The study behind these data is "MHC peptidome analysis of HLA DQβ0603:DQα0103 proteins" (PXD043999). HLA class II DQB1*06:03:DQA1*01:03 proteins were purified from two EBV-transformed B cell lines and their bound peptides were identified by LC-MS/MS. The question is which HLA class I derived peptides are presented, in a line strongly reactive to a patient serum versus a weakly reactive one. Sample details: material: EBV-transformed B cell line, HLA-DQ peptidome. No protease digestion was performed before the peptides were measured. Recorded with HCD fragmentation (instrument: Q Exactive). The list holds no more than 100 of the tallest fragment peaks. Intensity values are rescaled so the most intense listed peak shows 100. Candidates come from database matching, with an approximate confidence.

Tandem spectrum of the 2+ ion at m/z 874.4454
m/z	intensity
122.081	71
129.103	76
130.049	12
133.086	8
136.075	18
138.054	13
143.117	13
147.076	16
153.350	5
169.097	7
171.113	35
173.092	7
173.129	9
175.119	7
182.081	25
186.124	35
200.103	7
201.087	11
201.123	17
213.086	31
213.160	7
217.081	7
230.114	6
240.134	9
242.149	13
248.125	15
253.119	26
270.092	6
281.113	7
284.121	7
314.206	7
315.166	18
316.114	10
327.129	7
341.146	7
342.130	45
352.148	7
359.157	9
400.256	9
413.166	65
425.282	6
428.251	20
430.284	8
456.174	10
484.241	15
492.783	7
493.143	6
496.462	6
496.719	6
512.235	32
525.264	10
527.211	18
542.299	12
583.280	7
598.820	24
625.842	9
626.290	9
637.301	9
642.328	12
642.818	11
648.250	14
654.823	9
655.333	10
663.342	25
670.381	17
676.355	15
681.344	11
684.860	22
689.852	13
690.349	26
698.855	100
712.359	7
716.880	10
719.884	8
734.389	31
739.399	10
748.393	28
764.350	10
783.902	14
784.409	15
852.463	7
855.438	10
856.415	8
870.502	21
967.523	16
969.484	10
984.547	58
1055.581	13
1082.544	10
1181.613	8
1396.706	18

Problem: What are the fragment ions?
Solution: 182.081 -> y1 +Y, 253.119 -> y2 +A, 764.350 -> y7, 186.124 -> b2 +GK, 315.166 -> b3 +E, 428.251 -> b4 +L, 542.299 -> b5 +N, 670.381 -> b6 +K, 870.502 -> b8 +SI, 984.547 -> b9 +N, 492.783 -> b9++, 598.820 -> b11++ +PD, 663.342 -> b12++ +E, 1396.706 -> b13 +A, 698.855 -> b13++, 748.393 -> b14++ +V, 783.902 -> b15++ +A, 169.097 -> b2-NH3, 525.264 -> b5-NH3, 739.399 -> b7-H2O, 967.523 -> b9-NH3, 654.823 -> b12-NH3++, 689.852 -> b13-H2O++, 690.349 -> b13-NH3++, 400.256 -> a4, 242.149 -> int AVA, 316.114 -> int DEA, 327.129 -> int NPD, 342.130 -> int PDE, 413.166 -> int PDEA, 456.174 -> int NPDE, 512.235 -> int PDEAV, 136.075 -> Y immonium, 784.409 -> b15++ 13C

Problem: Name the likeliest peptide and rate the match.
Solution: GKELNKSINPDEAVAY (confident)

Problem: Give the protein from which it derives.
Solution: Heat shock-related 70 kDa protein 2 (HSPA2, P54652), residues 359 to 374 (other genes whose proteins hold it: 2).

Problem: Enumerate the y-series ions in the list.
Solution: y1, y2 and y7.